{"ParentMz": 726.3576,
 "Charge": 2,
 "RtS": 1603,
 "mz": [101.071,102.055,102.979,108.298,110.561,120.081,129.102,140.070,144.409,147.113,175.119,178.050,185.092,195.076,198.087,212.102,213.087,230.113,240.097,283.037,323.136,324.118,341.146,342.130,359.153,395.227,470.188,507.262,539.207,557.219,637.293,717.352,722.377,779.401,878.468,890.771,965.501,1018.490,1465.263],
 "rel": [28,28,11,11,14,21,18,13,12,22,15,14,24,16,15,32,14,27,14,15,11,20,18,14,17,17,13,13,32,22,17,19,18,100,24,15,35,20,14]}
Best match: QTEQSVGTQQAFK
Estimated confidence: 60%
Runners-up: QTEQSVGAQQTFK - 30%
Another sequence also explains some of the peaks.
Precursor neutral mass: 1450.701 Da
Explained peaks (first sequence): 101.07 -> a(1) | 102.06 -> immonium E | 120.08 -> immonium F | 129.10 -> y(1)-H2O | 147.11 -> y(1) | 212.10 -> b(2)-H2O | 213.09 -> b(2)-NH3 | 230.11 -> b(2) | 341.15 -> b(3)-H2O | 342.13 -> b(3)-NH3 | 359.15 -> b(3) | 470.19 -> b(4)-NH3 | 557.22 -> b(5)-NH3 | 717.35 -> p-H2O++ | 722.38 -> y(6) | 779.40 -> y(7) | 878.47 -> y(8) | 965.50 -> y(9)

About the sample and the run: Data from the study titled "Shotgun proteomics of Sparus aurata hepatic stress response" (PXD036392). Origin (species): Sparus aurata. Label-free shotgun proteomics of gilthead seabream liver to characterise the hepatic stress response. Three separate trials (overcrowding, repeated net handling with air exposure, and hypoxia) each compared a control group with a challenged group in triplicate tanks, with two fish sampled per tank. Sample conditions: material: liver; trial: net handling; time: 45 days. Digestion enzyme: trypsin. Instrument | Q Exactive.